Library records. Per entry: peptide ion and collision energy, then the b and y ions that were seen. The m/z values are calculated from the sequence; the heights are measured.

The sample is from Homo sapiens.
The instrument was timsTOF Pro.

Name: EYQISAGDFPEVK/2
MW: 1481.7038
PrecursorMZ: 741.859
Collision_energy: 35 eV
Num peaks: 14
246.181 47 y2+
375.224 23 y3+
421.172 100 b3+
472.277 60 y4+
534.256 31 b4+
619.345 42 y5+
621.288 6 b5+
734.372 53 y6+
791.393 39 y7+
862.430 45 y8+
949.463 81 y9+
1062.547 73 y10+
1190.605 20 y11+
1237.537 6 b11+

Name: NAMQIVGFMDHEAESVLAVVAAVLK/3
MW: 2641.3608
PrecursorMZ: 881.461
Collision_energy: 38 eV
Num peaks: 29
260.197 32 y2+
317.128 100 b3+
359.265 34 y3+
430.302 34 y4+
442.302 45 y9++
445.186 7 b4+
491.837 68 y10++
501.340 66 y5+
558.270 29 b5+
600.408 53 y6+
657.339 27 b6+
699.476 30 y7+
714.360 14 b7+
770.513 46 y8+
825.957 38 y16++
830.858 36 b15++
880.393 21 b16++
883.598 39 y9+
982.666 28 y10+
993.522 26 y19++
1021.987 8 b19++
1043.056 57 y20++
1069.698 30 y11+
1099.598 70 y21++
1163.627 56 y22++
1198.741 16 y12+
1229.148 43 y23++
1269.778 20 y13+
1398.820 42 y14+

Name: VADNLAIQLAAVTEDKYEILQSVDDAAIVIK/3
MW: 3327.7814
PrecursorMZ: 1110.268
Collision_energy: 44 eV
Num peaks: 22
286.140 40 b3+
472.349 25 y4+
513.267 100 b5+
579.822 20 y11++
614.424 44 y6+
697.388 59 b7+
844.477 36 y8+
938.531 18 b9+
943.546 25 y9+
972.999 41 b18++
1158.636 31 y11+
1193.629 18 b22++
1196.136 36 y22++
1252.678 28 y23++
1271.721 34 y12+
1316.708 57 y24++
1373.250 45 y25++
1408.768 42 y26++
1409.763 24 b14+
1429.227 32 b27++
1485.769 11 b28++
1522.332 19 y28++

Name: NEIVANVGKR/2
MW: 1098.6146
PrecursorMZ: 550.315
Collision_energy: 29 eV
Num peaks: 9
244.093 14 b2+
303.214 31 y2+
357.177 53 b3+
459.304 26 y4+
527.282 20 b5+
573.347 37 y5+
644.384 100 y6+
743.452 45 y7+
856.536 12 y8+

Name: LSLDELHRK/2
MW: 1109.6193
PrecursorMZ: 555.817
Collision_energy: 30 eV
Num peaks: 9
303.214 60 y2+
429.234 61 b4+
440.273 100 y3+
553.357 71 y4+
558.277 28 b5+
682.399 89 y5+
797.426 65 y6+
910.510 34 y7+
997.543 56 y8+

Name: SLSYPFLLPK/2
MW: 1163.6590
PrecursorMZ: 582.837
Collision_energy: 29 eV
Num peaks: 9
244.166 28 y2+
288.155 54 b3+
357.250 33 y3+
470.334 7 y4+
617.402 29 y5+
695.340 16 b6+
714.455 100 y6+
877.518 6 y7+
964.550 39 y8+

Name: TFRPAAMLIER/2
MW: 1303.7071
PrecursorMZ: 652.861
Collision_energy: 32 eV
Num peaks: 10
405.224 81 b3+
502.277 17 b4+
530.330 89 y4+
644.352 71 b6+
775.392 30 b7+
888.476 62 b8+
900.497 54 y8+
1001.560 49 b9+
1130.603 32 b10+
1203.667 100 y10+

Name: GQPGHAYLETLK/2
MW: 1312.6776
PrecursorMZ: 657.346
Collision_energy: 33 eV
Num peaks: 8
340.162 100 b4+
603.371 42 y5+
711.321 14 b7+
766.435 33 y6+
837.472 33 y7+
1031.552 38 y9+
1054.495 71 b10+
1128.605 33 y10+